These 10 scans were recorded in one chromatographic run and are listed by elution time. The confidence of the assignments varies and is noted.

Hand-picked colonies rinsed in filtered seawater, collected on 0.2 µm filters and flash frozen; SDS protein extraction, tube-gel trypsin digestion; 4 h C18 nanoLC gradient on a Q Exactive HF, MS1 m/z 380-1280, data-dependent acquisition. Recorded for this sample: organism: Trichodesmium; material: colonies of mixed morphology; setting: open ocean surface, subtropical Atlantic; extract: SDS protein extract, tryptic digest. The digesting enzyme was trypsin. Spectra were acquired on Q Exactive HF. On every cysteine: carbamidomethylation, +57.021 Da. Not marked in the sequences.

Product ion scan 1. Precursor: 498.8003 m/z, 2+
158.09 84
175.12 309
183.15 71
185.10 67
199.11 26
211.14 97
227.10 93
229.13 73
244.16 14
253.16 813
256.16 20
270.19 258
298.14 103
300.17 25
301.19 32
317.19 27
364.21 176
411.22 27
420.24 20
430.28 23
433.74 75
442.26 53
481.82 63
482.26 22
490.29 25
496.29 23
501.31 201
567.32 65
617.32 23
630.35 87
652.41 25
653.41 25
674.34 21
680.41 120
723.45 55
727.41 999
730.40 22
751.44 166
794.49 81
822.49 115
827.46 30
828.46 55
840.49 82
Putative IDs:
1. LRPEALAAR [99%]
Ions assigned: 158.09 -> y1-17; 175.12 -> y1; 199.11 -> internal PE-28; 227.10 -> internal PE; 229.13 -> y2-17; 253.16 -> b2-17; 256.16 -> internal ALA; 270.19 -> b2; 298.14 -> internal PEA; 300.17 -> y3-17; 317.19 -> y3; 364.21 -> y7^2; 411.22 -> internal PEAL; 430.28 -> y4; 433.74 -> y8-17^2; 442.26 -> y8^2; 482.26 -> internal PEALA; 496.29 -> b4; 501.31 -> y5; 567.32 -> b5; 630.35 -> y6; 652.41 -> a6; 680.41 -> b6; 723.45 -> a7; 727.41 -> y7; 751.44 -> b7; 794.49 -> a8; 822.49 -> b8

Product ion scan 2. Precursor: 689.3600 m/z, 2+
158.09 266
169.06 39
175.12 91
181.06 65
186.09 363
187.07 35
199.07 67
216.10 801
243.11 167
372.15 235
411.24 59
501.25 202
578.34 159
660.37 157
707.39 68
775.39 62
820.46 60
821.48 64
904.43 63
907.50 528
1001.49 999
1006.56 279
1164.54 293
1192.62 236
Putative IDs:
1. NAGEVSLEFRQK [99%]
Ions assigned: 158.09 -> a2; 169.06 -> b2-17; 186.09 -> b2; 187.07 -> internal GE; 243.11 -> b3; 372.15 -> b4; 578.34 -> y4; 707.39 -> y5; 820.46 -> y6; 907.50 -> y7; 1006.56 -> y8; 1192.62 -> y10

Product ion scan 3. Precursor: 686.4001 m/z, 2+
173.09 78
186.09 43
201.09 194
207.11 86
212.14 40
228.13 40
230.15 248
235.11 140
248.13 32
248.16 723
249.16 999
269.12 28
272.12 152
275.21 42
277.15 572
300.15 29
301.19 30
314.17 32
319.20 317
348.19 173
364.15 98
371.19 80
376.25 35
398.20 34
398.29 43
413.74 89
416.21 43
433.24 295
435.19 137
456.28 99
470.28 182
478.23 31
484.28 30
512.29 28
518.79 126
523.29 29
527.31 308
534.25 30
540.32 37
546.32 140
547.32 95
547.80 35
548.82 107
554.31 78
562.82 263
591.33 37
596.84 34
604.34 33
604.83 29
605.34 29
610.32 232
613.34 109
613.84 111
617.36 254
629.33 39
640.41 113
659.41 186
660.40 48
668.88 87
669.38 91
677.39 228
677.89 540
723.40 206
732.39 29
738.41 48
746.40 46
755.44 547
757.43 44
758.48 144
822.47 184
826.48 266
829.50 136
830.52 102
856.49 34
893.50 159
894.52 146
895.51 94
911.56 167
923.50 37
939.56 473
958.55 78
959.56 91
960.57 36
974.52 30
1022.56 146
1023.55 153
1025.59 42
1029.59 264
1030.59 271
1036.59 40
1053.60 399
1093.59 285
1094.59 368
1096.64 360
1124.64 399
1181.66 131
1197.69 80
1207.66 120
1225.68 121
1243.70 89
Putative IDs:
1. KLRLEDAINATK [40%]
2. KLRIEDALNATK [40%]
3. KLRLEDALNATK [20%]
Ions assigned (top candidate): 173.09 -> internal AT; 186.09 -> internal NA; 228.13 -> internal IN; 230.15 -> y2-18; 248.16 -> y2; 300.15 -> internal DAI; 301.19 -> y3-18; 319.20 -> y3; 398.29 -> b3; 413.74 -> b7^2; 416.21 -> y4-17; 433.24 -> y4; 470.28 -> b8^2; 518.79 -> b9-17^2; 527.31 -> b9^2; 546.32 -> y5; 554.31 -> b10-17^2; 562.82 -> b10^2; 604.34 -> b11-18^2; 604.83 -> b11-17^2; 605.34 -> b11-17^2 iso1; 613.34 -> b11^2; 613.84 -> y11-17^2; 617.36 -> y6; 640.41 -> b5; 677.39 -> p-18^2; 677.89 -> p-17^2; 732.39 -> y7; 738.41 -> b6-17; 755.44 -> b6; 826.48 -> b7; 911.56 -> a8; 939.56 -> b8; 974.52 -> y9; 1036.59 -> b9-17; 1053.60 -> b9; 1096.64 -> a10; 1124.64 -> b10; 1197.69 -> a11; 1207.66 -> b11-18; 1225.68 -> b11; 1243.70 -> y11
Likely also present: IYAEAVLSM(ox)TKK (2+), giving 275.21 -> y2; 277.15 -> b2; 348.19 -> b3; 376.25 -> y3; 523.29 -> y4; 610.32 -> y5; 723.40 -> y6; 822.47 -> y7; 893.50 -> y8; 1022.56 -> y9; 1093.59 -> y10

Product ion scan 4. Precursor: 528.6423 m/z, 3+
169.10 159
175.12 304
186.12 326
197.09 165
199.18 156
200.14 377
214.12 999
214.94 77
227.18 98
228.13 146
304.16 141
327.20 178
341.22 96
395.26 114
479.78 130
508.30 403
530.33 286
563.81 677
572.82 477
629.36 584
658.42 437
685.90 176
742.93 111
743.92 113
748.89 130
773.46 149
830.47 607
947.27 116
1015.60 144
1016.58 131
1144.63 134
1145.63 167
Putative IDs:
1. VNLIEGKGDKLIER [99%]
Ions assigned: 175.12 -> y1; 186.12 -> a2; 197.09 -> b2-17; 199.18 -> internal LI-28; 200.14 -> internal NL-28; 214.12 -> b2; 227.18 -> internal LI; 228.13 -> internal NL; 304.16 -> y2; 327.20 -> b3; 341.22 -> internal NLI; 479.78 -> y8^2; 508.30 -> y9^2; 530.33 -> y4; 563.81 -> y10-18^2; 572.82 -> y10^2; 629.36 -> y11^2; 658.42 -> y5; 685.90 -> y12^2; 742.93 -> y13^2; 773.46 -> y6; 830.47 -> y7; 1015.60 -> y9; 1144.63 -> y10; 1145.63 -> y10 iso1

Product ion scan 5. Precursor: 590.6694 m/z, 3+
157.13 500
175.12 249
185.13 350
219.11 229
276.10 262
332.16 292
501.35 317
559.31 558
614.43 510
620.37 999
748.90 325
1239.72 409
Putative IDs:
1. ALM(ox)AGAPSVENVLVVKR [90%]
Ions assigned: 157.13 -> a2; 175.12 -> y1; 185.13 -> b2; 276.10 -> internal M(ox)AG; 332.16 -> b3; 501.35 -> y4; 614.43 -> y5; 620.37 -> y11^2

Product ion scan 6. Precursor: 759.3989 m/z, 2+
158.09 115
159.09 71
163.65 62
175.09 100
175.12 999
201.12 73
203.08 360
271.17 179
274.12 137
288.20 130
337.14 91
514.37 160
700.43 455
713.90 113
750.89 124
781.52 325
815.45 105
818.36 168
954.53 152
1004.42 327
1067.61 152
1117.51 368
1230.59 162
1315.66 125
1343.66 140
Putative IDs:
1. MAACLRDGEIILR [99%]
Ions assigned: 158.09 -> y1-17; 175.09 -> a2; 175.12 -> y1; 203.08 -> b2; 271.17 -> y2-17; 274.12 -> b3; 288.20 -> y2; 514.37 -> y4; 700.43 -> y6; 750.89 -> p-17^2; 815.45 -> y7; 818.36 -> b7; 954.53 -> y8-17; 1004.42 -> b9; 1067.61 -> y9-17; 1117.51 -> b10; 1230.59 -> b11; 1343.66 -> b12

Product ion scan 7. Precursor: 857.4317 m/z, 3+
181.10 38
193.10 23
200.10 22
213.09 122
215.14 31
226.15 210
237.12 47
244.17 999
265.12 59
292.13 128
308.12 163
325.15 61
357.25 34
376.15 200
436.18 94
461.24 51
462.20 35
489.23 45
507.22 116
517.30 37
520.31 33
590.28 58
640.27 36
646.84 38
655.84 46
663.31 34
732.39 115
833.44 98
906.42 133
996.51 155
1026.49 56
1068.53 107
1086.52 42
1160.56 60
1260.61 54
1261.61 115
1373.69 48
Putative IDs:
1. SGYQAGVKDYKLTYYTPDYIPK [99%]
Ions assigned: 200.10 -> internal QA; 213.09 -> internal PD; 215.14 -> internal LT; 226.15 -> y2-18; 237.12 -> internal TY-28; 244.17 -> y2; 265.12 -> internal TY; 292.13 -> internal YQ; 308.12 -> b3; 357.25 -> y3; 376.15 -> internal PDY; 436.18 -> b4; 507.22 -> b5; 520.31 -> y4; 590.28 -> b11-18^2; 646.84 -> b12-18^2; 655.84 -> b12^2; 663.31 -> b7; 732.39 -> y6; 833.44 -> y7; 906.42 -> b9; 996.51 -> y8; 1260.61 -> y10; 1373.69 -> y11

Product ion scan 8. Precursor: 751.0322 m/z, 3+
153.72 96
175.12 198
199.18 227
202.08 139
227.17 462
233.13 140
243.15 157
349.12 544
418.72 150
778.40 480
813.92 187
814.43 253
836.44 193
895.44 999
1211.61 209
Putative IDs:
1. SNM(ox)IYALGTLGYDFGTEARR [90%]
Ions assigned: 175.12 -> y1; 202.08 -> b2; 349.12 -> b3; 418.72 -> y7^2; 778.40 -> y14^2; 813.92 -> y15^2; 814.43 -> y15^2 iso1; 836.44 -> y7; 895.44 -> y16^2

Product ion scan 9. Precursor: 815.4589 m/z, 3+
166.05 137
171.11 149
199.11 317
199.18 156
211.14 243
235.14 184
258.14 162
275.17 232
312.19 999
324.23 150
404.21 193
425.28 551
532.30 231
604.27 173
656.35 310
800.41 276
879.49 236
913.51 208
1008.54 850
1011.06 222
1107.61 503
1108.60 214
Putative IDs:
1. TPLIIGSKEDVALVESFIKEQK [90%]
Ions assigned: 171.11 -> a2; 199.11 -> b2; 211.14 -> internal PL; 258.14 -> y2-17; 275.17 -> y2; 312.19 -> b3; 324.23 -> internal PLI; 404.21 -> y3; 425.28 -> b4; 532.30 -> y4; 879.49 -> y7; 1008.54 -> y8; 1107.61 -> y9

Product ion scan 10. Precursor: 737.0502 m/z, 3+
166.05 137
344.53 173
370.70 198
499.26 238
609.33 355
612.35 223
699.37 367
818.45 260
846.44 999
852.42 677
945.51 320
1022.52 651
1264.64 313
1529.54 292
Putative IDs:
1. RNEVLSFVNQGLQDFSISR [90%]
Ions assigned: 499.26 -> b4; 609.33 -> y5; 612.35 -> b5; 699.37 -> b6; 818.45 -> a7; 846.44 -> b7; 852.42 -> y7; 945.51 -> b8; 1022.52 -> y9